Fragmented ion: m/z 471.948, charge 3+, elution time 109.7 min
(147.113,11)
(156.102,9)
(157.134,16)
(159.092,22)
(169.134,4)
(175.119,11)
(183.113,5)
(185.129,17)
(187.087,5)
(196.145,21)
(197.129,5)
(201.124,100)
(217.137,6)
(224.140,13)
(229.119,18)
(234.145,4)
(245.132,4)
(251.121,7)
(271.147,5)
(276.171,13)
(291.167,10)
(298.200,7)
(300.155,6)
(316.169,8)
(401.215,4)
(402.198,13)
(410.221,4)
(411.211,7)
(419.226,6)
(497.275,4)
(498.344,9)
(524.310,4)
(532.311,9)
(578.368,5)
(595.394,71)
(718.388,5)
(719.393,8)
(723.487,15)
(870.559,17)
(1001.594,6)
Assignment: DIALMFKPPLLR [99%]
Modified residues: none
Share of listed intensity explained: 64%
Protein: Major facilitator superfamily (MFS) profile domain-containing protein (A0A8R1WIT3)
Residues: 282-293
Observed mass: 1412.822 Da
Residues whose order the peaks leave open: D1-I2, P9-L11
Ions assigned: 157.134 = internal IA-CO, 175.119 = y1+, 185.129 = internal IA, 201.124 = a2+, 217.137 = internal LM-CO, 229.119 = b2+, 245.132 = internal LM, 276.171 = internal FK, 298.200 = y5++, 300.155 = b3+, 316.169 = internal ALM, 498.344 = y4+, 578.368 = y5-NH3+, 595.394 = y5+, 723.487 = y6+, 870.559 = y7+, 1001.594 = y8+

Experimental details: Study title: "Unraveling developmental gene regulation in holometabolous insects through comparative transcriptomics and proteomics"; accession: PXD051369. Organism of origin: Bombyx mori. Recorded for this sample: material: whole animal; time: egg, freshly laid (white); stage: egg. Cleavage enzyme: trypsin. Instrument used: Orbitrap Exploris 480. Fragmentation used: HCD.